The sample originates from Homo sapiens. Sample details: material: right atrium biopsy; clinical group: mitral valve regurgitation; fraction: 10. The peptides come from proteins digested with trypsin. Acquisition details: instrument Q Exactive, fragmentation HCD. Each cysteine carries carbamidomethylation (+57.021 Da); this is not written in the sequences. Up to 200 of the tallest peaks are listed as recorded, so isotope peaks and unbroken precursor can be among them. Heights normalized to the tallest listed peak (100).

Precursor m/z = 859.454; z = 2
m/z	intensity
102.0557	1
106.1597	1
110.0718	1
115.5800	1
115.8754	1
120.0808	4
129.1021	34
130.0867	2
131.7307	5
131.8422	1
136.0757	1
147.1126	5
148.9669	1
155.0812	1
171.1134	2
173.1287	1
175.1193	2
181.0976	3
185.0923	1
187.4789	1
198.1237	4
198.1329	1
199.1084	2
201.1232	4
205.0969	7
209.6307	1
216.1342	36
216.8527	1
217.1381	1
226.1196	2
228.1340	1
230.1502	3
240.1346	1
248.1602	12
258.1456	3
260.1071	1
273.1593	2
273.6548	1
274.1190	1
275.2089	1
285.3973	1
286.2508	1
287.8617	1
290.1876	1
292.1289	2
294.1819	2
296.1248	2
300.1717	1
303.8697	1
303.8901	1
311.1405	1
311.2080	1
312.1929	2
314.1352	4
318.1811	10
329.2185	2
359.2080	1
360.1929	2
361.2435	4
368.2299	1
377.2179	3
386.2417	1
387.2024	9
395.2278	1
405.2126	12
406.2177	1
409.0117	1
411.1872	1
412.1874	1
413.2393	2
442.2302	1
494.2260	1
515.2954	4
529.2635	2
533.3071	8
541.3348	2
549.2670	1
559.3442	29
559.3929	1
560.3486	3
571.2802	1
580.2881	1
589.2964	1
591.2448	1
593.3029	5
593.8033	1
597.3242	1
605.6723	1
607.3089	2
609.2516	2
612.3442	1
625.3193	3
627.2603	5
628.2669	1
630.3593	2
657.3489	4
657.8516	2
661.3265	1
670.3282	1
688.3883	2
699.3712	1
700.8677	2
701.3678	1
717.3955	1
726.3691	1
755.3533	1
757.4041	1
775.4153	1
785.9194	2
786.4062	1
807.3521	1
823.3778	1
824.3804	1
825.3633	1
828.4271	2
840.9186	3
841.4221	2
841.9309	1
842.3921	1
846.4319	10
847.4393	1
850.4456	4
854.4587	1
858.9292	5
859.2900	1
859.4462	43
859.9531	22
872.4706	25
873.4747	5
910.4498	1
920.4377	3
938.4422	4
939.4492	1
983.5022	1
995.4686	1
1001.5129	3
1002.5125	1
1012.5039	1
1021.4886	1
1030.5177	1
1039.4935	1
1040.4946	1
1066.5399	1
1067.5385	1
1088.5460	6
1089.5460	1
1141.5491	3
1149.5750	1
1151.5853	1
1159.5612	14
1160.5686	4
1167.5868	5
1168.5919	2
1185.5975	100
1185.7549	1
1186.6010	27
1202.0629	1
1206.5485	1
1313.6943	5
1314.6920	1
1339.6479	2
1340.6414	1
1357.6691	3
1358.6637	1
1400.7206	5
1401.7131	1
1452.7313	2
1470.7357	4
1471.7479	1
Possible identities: {"FGLSKPSEPSEPTITK": 0.99}
Formula: C77H124N18O26 | Share of listed intensity explained: 78% | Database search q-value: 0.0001 | Protein: Titin (TTN, Q8WZ42) | Measured neutral mass: 1716.893 Da
Assigned peaks:
m/z 147.1126: y1+
m/z 248.1602: y2+
m/z 361.2435: y3+
m/z 559.3442: y5+
m/z 688.3883: y6+
m/z 775.4153: y7+
m/z 872.4706: y8+
m/z 1001.5129: y9+
m/z 1088.5460: y10+
m/z 1185.5975: y11+
m/z 593.3029: y11++
m/z 1313.6943: y12+
m/z 657.3489: y12++
m/z 1400.7206: y13+
m/z 700.8677: y13++
m/z 757.4041: y14++
m/z 785.9194: y15++
m/z 205.0969: b2+
m/z 318.1811: b3+
m/z 405.2126: b4+
m/z 533.3071: b5+
m/z 630.3593: b6+
m/z 717.3955: b7+
m/z 846.4319: b8+
m/z 1030.5177: b10+
m/z 1159.5612: b11+
m/z 580.2881: b11++
m/z 1357.6691: b13+
m/z 1470.7357: b14+
m/z 786.4062: b15++
m/z 129.1021: y1-H2O+
m/z 130.0867: y1-NH3+
m/z 230.1502: y2-H2O+
m/z 541.3348: y5-H2O+
m/z 854.4587: y8-H2O+
m/z 983.5022: y9-H2O+
m/z 1167.5868: y11-H2O+
m/z 300.1717: b3-H2O+
m/z 387.2024: b4-H2O+
m/z 515.2954: b5-H2O+
m/z 612.3442: b6-H2O+
m/z 828.4271: b8-H2O+
m/z 1012.5039: b10-H2O+
m/z 1141.5491: b11-H2O+
m/z 571.2802: b11-H2O++
m/z 1339.6479: b13-H2O+
m/z 670.3282: b13-H2O++
m/z 1452.7313: b14-H2O+
m/z 290.1876: a3+
m/z 377.2179: a4+
m/z 850.4456: precursor-H2O++
m/z 171.1134: int(GL)
m/z 173.1287: int(LS-CO)
m/z 181.0976: int(PT-H2O)
m/z 185.0923: int(PS)
m/z 198.1237: int(SK-H2O)
m/z 199.1084: int(PT)
m/z 201.1232: int(LS)
m/z 216.1342: int(SK)
m/z 240.1346: int(GLS-H2O)
m/z 258.1456: int(GLS)
m/z 294.1819: int(PTI-H2O)
m/z 296.1248: int(PSE-H2O)
m/z 311.2080: int(LSK-H2O)
m/z 312.1929: int(PTI)
m/z 314.1352: int(PSE)
m/z 329.2185: int(LSK)
m/z 386.2417: int(GLSK)
m/z 411.1872: int(PSEP)
m/z 413.2393: int(PTIT)
m/z 442.2302: int(KPSE)
m/z 625.3193: int(PSEPTI)
m/z 627.2603: int(PSEPSE)
m/z 102.0557: immonium E
m/z 120.0808: immonium F
m/z 217.1381: int(SK) 13C
m/z 406.2177: b4+ 13C
m/z 560.3486: y5+ 13C
m/z 593.8033: y11++ 13C
m/z 628.2669: int(PSEPSE) 13C
m/z 657.8516: y12++ 13C
m/z 701.3678: y13++ 13C
m/z 847.4393: b8+ 13C
m/z 873.4747: y8+ 13C
m/z 1002.5125: y9+ 13C
m/z 1089.5460: y10+ 13C
m/z 1160.5686: b11+ 13C
m/z 1168.5919: y11-H2O+ 13C
m/z 1186.6010: y11+ 13C
m/z 1314.6920: y12+ 13C
m/z 1340.6414: b13-H2O+ 13C
m/z 1358.6637: b13+ 13C
m/z 1401.7131: y13+ 13C
m/z 1471.7479: b14+ 13C